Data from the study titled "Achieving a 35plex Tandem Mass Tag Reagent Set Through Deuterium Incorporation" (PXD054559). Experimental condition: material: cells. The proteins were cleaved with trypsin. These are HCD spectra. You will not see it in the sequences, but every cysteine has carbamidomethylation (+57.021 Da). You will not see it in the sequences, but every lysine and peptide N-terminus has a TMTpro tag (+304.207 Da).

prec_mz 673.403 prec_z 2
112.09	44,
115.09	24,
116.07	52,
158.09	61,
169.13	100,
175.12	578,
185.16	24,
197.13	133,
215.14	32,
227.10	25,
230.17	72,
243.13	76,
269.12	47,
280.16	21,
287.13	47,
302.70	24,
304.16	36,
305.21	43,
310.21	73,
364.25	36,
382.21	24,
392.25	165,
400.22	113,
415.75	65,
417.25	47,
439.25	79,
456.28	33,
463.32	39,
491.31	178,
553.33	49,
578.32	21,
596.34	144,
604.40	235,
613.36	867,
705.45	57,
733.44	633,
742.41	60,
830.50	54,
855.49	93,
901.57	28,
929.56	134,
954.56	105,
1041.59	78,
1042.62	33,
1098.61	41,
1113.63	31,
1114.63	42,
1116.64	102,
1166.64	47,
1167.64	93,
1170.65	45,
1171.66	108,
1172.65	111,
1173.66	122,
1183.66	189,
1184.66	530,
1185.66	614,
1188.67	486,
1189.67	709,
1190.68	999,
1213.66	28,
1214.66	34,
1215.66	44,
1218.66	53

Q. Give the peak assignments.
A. 175.12: y_1+; 304.16: y_2+; 417.25: y_3+; 613.36: y_5+; 742.41: y_6+; 855.49: y_7+; 954.56: y_8+; 392.25: b_1+; 491.31: b_2+; 604.40: b_3+; 733.44: b_4+; 830.50: b_5+; 929.56: b_6+; 158.09: y_1-NH3+; 287.13: y_2-NH3+; 400.22: y_3-NH3+; 596.34: y_5-NH3+; 364.25: a_1+; 463.32: a_2+; 705.45: a_4+; 901.57: a_6+; 310.21: internal PVL; 439.25: internal VLEP; 112.09: immonium R-NH3; 305.21: cleaved tag

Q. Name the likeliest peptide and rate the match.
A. SVLEPVLER (99%)

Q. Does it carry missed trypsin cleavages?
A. No site was missed.